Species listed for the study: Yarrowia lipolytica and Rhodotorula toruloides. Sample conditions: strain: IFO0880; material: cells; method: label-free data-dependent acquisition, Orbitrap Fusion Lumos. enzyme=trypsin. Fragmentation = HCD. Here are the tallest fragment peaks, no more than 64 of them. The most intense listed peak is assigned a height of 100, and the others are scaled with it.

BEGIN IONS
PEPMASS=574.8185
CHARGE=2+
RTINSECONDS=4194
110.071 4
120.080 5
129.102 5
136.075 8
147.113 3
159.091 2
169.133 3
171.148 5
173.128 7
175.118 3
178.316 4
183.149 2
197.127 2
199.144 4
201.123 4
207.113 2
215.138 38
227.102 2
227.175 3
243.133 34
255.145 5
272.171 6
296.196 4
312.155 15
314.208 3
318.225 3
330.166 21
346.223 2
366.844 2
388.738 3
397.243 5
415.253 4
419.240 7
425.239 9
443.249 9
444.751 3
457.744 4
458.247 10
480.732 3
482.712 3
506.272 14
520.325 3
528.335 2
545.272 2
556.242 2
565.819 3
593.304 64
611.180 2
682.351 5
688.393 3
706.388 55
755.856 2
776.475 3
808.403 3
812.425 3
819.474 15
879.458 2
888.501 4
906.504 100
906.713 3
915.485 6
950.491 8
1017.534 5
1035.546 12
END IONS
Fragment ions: 175.118 y1, 272.171 y2, 419.240 y3, 506.272 y4, 593.304 y5, 706.388 y6, 819.474 y7, 906.504 y8, 1035.546 y9, 243.133 b2, 330.166 b3, 443.249 b4, 255.145 y2-NH3, 888.501 y8-H2O, 444.751 y8-H2O^2, 1017.534 y9-H2O, 312.155 b3-H2O, 425.239 b4-H2O, 215.138 a2, 415.253 a4, 565.819 precursor-H2O^2, 173.128 int SL-CO, 201.123 int SL, 227.175 int LL, 296.196 int SLL-H2O, 314.208 int SLL, 120.080 F immonium
Candidate: LESLLSSFPR [0.99]
Theoretical neutral mass: 1147.6237 Da | Measured neutral mass: 1147.622 Da | Stretches of unproven order: none